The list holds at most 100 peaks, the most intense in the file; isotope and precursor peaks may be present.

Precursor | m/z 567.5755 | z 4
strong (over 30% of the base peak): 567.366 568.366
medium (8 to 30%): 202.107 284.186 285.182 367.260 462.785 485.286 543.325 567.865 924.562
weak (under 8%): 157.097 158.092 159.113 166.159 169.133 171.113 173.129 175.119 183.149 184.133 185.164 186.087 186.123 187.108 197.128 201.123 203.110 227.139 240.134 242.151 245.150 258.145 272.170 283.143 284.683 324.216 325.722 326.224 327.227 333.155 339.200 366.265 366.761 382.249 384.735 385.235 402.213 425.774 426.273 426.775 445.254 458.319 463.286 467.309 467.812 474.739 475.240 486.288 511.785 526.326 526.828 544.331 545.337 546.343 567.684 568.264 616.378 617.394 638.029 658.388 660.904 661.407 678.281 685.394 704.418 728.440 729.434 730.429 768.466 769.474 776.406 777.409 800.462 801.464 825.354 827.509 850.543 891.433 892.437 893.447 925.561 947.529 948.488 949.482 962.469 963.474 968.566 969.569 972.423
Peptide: GVTVIDM[Oxidation]KSPISVPVGKPTLGR, high
PTMs: oxidation on M7 | Elemental formula: C100H175N27O30S | Monoisotopic mass: 2266.2719 Da | Intensity explained: 18% | Cleavages seen: 10 of 21 | Source protein: ATP synthase subunit beta, chloroplastic (atpB, D1J7B4) | Taxon: Ectocarpus siliculosus | Neutral mass: 2266.273 Da
Fragment assignments: b2 = 157.10, y1-NH3 = 158.09, y1 = 175.12, b3-H2O = 240.13, b3 = 258.15, b4-H2O = 339.20, KSPI internal = 426.27, y9^2 = 462.79, y9^2 13C = 463.29, y5 = 543.33, y5 13C = 544.33, y13^2 = 660.90, y13^2 13C = 661.41, y14^2 = 704.42, y7 = 728.44, y15^2 = 768.47, y8 = 827.51, y9 = 924.56, y9 13C = 925.56, y18-NH3^2 = 947.53

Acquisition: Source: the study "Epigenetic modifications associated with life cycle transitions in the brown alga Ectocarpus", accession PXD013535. The sample was obtained from Ectocarpus siliculosus. Sample conditions: strain: Ec32; material: histones from isolated nuclei; extract: acid-extracted histones, SDS-PAGE gel band, protease digest. Digestion enzyme: trypsin. Acquired on Q Exactive HF-X with HCD.